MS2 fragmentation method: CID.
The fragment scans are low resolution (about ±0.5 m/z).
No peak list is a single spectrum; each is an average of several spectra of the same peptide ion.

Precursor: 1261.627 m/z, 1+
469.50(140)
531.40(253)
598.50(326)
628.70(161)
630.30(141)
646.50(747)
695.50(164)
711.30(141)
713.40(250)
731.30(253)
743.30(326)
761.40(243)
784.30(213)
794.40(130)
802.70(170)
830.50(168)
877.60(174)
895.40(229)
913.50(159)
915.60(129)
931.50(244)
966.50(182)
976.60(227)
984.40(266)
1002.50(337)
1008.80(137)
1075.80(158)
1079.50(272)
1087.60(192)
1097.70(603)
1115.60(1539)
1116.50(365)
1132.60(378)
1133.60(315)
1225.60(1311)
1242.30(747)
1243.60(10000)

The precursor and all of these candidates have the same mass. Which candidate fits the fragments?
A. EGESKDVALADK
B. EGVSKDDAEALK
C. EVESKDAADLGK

Candidate B.

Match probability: 99%
Annotated peaks: y6 646.50 | b7-H2O 713.40 | y7 761.40 | b9 931.50 | y9 976.60 | b10 1002.50 | b11 1115.60 | b11 M+1 1116.50 | parent-H2O 1243.60